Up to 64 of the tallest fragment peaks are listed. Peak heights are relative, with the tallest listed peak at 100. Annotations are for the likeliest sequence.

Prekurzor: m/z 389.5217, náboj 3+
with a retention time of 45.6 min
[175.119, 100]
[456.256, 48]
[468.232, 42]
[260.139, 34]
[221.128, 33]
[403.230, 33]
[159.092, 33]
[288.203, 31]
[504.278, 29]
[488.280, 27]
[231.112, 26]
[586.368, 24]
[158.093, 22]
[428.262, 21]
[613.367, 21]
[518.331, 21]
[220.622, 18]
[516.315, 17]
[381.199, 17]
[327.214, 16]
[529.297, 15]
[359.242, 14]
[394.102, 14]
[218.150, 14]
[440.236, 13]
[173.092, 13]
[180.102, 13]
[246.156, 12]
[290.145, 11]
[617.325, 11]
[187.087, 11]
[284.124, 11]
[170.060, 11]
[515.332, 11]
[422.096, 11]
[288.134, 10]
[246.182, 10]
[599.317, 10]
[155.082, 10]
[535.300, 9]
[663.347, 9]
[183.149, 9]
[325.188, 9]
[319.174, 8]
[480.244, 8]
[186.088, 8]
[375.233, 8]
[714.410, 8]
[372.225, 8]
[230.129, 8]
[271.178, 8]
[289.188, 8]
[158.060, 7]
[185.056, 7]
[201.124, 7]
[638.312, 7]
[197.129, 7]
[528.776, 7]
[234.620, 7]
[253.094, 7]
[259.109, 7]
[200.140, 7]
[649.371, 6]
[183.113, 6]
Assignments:
159.092 imm W
200.140 y2-H2O
201.124 y2-NH3
218.150 y2
260.139 a2
271.178 y3-H2O
288.134 b2
289.188 y3
325.188 y6^2
372.225 y4-H2O
518.331 y5
649.371 y6
Possible identities:
1. TWDDMKTAAK (confidence 90%)
PTMs: none
Formula: C50H79N13O17S
Calculated monoisotopic mass: 1165.5438 Da
Precursor mass error: -0.4 ppm
Share of listed intensity explained: 16%
Bond coverage: 5 of 9
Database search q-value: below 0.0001
From protein: sn-glycerol-3-phosphate-binding periplasmic protein UgpB (ugpB, Q5LX31)
Measured neutral mass: 1165.543 Da
Likely also present: GGSDHTPLLDR (3+), giving y1 175.119, y2 290.145, y3 403.230, y4 516.315, y5 613.367, y6 714.410

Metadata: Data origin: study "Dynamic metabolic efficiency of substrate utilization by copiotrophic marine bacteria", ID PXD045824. Organisms in this study: Alteromonas macleodii and Ruegeria pomeroyi DSS-3. Sample conditions: strain: DSS-3; material: cells; medium: glucose + acetate. The digestion used trypsin. The data come from Orbitrap Fusion.